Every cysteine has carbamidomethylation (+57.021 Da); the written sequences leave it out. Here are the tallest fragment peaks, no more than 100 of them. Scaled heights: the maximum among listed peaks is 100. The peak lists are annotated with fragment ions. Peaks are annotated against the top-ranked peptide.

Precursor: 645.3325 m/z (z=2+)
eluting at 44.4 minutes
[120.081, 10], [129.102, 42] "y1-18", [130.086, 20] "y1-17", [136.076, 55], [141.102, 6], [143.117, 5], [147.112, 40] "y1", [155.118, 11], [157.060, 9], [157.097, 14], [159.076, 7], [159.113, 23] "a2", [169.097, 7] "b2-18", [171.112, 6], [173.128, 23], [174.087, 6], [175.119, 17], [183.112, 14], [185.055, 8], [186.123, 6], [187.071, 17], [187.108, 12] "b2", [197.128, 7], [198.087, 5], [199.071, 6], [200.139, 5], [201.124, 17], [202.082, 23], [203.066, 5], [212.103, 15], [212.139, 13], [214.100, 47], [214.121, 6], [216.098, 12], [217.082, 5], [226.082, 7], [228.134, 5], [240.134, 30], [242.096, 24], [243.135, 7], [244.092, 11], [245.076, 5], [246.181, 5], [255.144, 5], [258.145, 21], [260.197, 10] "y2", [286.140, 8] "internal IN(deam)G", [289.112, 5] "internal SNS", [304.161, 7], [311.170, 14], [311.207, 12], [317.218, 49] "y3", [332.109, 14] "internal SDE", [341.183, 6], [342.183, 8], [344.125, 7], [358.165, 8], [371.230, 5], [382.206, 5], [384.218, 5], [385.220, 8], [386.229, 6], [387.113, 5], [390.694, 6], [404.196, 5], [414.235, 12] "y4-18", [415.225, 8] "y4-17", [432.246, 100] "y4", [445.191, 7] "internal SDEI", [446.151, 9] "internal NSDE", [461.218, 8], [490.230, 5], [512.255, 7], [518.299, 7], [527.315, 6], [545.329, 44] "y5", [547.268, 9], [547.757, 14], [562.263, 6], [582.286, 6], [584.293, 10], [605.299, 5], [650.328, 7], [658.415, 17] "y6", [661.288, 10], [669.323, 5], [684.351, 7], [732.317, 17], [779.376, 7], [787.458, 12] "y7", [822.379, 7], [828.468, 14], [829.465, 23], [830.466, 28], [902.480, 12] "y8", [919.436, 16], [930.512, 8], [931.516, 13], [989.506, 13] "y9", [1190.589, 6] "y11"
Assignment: VSNSDEIIN(deam)GLK
Chance of being right: 0.99
Precursor mass error: -0.5 ppm
Share of listed intensity explained: 36%
Backbone bonds with an ion: 11 of 11
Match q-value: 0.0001
From protein: Exported protein (PMI2361, B4EW49)
Location: 126-137
Order not shown by the fragments: none

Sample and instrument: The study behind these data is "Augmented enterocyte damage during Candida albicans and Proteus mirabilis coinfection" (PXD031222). Species in the dataset: Candida albicans and Proteus mirabilis HI4320. Experimental condition: strain: HI4320; medium: KBM cell culture medium; treatment: none (unconditioned medium); time: 5 h. Protease: trypsin. Acquired on Q Exactive HF.